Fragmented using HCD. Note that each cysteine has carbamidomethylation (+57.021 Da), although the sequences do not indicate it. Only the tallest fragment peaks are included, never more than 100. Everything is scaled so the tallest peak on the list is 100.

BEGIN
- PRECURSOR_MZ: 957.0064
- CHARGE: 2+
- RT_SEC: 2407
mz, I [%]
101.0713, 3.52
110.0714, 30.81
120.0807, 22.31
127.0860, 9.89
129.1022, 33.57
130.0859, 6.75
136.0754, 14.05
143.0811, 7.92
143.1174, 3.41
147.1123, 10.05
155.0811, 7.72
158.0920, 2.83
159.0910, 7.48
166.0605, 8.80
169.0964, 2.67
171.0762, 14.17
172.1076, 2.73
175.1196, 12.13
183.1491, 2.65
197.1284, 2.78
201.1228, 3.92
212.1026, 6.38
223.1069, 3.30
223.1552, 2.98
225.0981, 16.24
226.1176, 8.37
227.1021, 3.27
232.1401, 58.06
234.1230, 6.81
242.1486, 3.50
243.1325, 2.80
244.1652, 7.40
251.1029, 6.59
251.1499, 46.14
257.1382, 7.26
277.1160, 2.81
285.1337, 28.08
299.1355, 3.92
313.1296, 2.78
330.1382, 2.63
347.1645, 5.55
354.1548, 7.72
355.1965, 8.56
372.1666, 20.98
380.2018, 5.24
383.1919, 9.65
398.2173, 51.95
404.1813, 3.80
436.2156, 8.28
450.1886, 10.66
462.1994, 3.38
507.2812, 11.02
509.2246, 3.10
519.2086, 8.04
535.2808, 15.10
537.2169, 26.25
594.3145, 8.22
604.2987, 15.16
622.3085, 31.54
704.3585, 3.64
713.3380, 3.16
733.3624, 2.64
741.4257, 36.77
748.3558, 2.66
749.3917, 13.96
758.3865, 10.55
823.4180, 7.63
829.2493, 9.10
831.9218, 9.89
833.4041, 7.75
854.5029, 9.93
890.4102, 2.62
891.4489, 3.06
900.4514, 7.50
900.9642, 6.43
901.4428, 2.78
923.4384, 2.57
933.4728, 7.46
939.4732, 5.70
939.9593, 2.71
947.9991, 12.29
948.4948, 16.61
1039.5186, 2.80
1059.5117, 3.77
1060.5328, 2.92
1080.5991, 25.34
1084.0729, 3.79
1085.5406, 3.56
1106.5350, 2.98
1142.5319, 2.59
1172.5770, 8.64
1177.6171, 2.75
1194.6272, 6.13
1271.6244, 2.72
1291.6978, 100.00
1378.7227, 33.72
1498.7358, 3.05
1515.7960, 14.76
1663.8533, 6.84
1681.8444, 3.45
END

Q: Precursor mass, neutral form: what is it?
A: (m/z − 1.00728) × 2 = 1911.998 Da.

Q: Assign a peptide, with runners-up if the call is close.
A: LHFHSPNPEIPALLDGR (0.99)

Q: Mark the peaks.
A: 175.1196 is y1, 232.1401 is y2, 347.1645 is y3, 741.4257 is y7, 854.5029 is y8, 1080.5991 is y10, 1194.6272 is y11, 1291.6978 is y12, 1378.7227 is y13, 1515.7960 is y14, 758.3865 is y14++, 831.9218 is y15++, 900.4514 is y16++, 251.1499 is b2, 398.2173 is b3, 535.2808 is b4, 622.3085 is b5, 833.4041 is b7, 1059.5117 is b9, 1172.5770 is b10, 1681.8444 is b15, 158.0920 is y1-NH3, 330.1382 is y3-NH3, 1177.6171 is y11-NH3, 1498.7358 is y14-NH3, 749.3917 is y14-H2O++, 823.4180 is y15-NH3++, 891.4489 is y16-H2O++, 380.2018 is b3-H2O, 604.2987 is b5-H2O, 1663.8533 is b15-H2O, 223.1552 is a2, 507.2812 is a4, 594.3145 is a5, 947.9991 is precursor-H2O++, 948.4948 is precursor-NH3++, 169.0964 is int(PA), 212.1026 is int(PN), 225.0981 is int(HS), 227.1021 is int(PE), 243.1325 is int(EI), 257.1382 is int(HF-CO), 285.1337 is int(HF), 299.1355 is int(SPN), 354.1548 is int(FHS-H2O), 372.1666 is int(FHS), 509.2246 is int(HFHS), 110.0714 is imm. H, 120.0807 is imm. F

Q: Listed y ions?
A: y1, y2, y3, y7, y8, y10, y11, y12, y13, y14, y15 and y16.

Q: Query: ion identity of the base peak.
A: m/z 1291.6978 is assigned as y12, that is, the last 12 residues (PNPEIPALLDGR), charge 1+.

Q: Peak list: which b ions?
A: b2, b3, b4, b5, b7, b9, b10 and b15.

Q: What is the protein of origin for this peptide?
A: Fatty acid synthase (FASN, P49327), residues 357 to 373.